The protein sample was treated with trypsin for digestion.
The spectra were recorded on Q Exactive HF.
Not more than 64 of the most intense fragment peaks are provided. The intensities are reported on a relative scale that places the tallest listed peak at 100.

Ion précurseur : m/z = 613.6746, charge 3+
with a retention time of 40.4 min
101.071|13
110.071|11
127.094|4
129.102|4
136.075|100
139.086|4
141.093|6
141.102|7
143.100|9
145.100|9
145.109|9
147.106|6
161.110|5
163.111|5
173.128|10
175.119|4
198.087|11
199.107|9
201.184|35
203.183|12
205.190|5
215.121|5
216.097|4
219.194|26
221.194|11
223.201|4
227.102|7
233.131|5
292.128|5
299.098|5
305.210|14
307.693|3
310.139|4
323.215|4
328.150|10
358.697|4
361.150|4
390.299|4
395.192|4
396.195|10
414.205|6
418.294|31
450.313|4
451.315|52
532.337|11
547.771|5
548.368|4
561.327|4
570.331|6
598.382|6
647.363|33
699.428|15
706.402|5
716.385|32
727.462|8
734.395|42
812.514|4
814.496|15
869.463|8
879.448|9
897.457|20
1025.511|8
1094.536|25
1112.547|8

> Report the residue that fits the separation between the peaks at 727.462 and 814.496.
The gap amounts to 87.034; the matching residue is serine (S) at residue mass 87.032.

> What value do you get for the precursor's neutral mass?
Neutral mass = 3 × (m/z − 1.00728) = 1838.002 Da.

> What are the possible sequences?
{"(+304.21)-INDSYQSIYK(+304.21)": "99%"}

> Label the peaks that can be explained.
m/z 101.071: imm Q
m/z 136.075: imm Y
m/z 198.087: QS-H2O internal
m/z 216.097: QS internal
m/z 292.128: YQ internal
m/z 305.210: tag ion
m/z 307.693: y2++
m/z 390.299: a1
m/z 418.294: b1
m/z 451.315: y1
m/z 532.337: b2
m/z 647.363: b3
m/z 706.402: a4
m/z 716.385: b4-H2O
m/z 727.462: y3
m/z 734.395: b4
m/z 814.496: y4
m/z 869.463: a5
m/z 879.448: b5-H2O
m/z 897.457: b5
m/z 1025.511: b6
m/z 1094.536: b7-H2O
m/z 1112.547: b7

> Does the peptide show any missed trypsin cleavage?
Count: 0.

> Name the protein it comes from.
GrpE protein homolog (CFC21_088379, A0A9R1IIQ7), residues 214 to 223 (shared; other genes: 3).

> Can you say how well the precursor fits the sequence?
Error -0.9 ppm vs. calculated m/z 613.6751.

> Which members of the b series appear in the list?
b1, b2, b3, b4, b5, b6 and b7.